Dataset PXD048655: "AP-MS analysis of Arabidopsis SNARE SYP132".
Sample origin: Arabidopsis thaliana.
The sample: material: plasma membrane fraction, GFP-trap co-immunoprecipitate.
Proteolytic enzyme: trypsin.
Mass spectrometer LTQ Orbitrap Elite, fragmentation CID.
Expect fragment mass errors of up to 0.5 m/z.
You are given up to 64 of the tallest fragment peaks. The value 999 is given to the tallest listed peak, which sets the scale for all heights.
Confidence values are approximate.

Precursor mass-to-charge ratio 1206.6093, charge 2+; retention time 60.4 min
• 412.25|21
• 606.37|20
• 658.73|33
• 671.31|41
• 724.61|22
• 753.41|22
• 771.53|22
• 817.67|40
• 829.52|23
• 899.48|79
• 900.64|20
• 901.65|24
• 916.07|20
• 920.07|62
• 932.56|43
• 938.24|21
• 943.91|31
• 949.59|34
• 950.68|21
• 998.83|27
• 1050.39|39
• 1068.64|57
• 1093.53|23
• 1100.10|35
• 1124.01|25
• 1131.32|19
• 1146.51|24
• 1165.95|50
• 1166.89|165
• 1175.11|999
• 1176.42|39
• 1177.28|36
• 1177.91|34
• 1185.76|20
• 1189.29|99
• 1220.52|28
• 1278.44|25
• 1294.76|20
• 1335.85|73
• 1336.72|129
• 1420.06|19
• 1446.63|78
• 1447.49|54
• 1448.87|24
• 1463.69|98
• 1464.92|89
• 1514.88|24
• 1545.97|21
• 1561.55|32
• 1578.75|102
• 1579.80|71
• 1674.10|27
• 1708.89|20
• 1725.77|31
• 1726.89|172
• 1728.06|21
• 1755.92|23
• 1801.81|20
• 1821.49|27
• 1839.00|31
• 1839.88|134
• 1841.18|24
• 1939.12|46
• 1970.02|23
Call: VNNM(ox)VLFDQGTYDKLLTEAPK
Estimated probability: 0.99
Modified residues: oxidation on M4
Calculated mass: 2411.2043 Da
Bond coverage: 7 of 20
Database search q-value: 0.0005
Residues whose order the peaks leave open: V1-N2, N3-V5, Q9-D13, L15-K21
What each peak is: 753.41 is y_7-H2O; 771.53 is y_7; 899.48 is y_8; 900.64 is y_8 13C; 920.07 is y_16^2; 1100.10 is y_19^2; 1446.63 is y_13-NH3; 1447.49 is y_13-NH3 13C; 1463.69 is y_13; 1578.75 is y_14; 1579.80 is y_14 13C; 1725.77 is y_15; 1726.89 is a_15; 1839.00 is y_16; 1839.88 is a_16